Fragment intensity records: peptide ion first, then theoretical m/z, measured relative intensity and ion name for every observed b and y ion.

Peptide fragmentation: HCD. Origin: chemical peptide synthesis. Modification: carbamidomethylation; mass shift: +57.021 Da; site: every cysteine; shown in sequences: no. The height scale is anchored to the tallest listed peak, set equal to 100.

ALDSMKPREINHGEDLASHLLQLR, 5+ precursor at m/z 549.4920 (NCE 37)
175.1190 27 y1
185.1284 22 b2
288.2030 10 y2
300.1554 6 b3
387.1874 3 b4
390.2480 26 y6^2+
416.2616 27 y3
432.2420 2 y11^3+
433.7640 11 y7^2+
469.2825 6 y8^2+
496.9354 4 y13^3+
525.8246 12 y9^2+
529.3456 100 y4
565.2703 4 b15^3+
583.3380 6 y10^2+
628.3268 7 b11^2+
642.4297 83 y5
647.8593 3 y11^2+
676.3701 14 y12^2+
700.0433 15 y18^3+
742.7416 7 y19^3+
744.8995 4 y13^2+
779.4886 19 y6
789.8883 6 b14^2+
847.4017 11 b15^2+
866.5207 20 y7
903.9438 3 b16^2+
937.5578 12 y8

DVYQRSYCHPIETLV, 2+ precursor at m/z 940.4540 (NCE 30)
215.1026 3 b2
231.1703 4 y2
332.2180 1 y3
378.1660 1 b3
461.2606 2 y4
506.2245 1 b4
536.7295 1 b8^2+
605.2589 55 b9^2+
653.7853 21 b10^2+
662.3256 5 b5
671.3974 25 y6
710.3273 52 b11^2+
749.3577 3 b6
774.8486 100 b12^2+
825.3725 62 b13^2+
833.4063 5 y13^2+
881.9145 33 b14^2+
882.9406 7 y14^2+
912.4210 8 b7
968.4870 2 y8
1072.4517 25 b8
1209.5106 70 b9
1218.5823 1 y10
1419.6473 2 b11

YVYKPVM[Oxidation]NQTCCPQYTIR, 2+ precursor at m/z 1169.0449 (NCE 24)
175.1190 21 y1
263.1390 56 b2
389.2507 15 y3
426.2024 56 b3
552.3140 18 y4
554.2973 31 b4
651.3501 15 b5
777.4254 43 y6
892.3998 34 y14^2+
893.3915 15 b14^2+
937.4560 17 y7
956.4473 68 y15^2+
1037.9790 75 y16^2+
1198.5343 24 y9
1440.6359 22 y11
1783.7925 100 y14
1785.7758 50 b14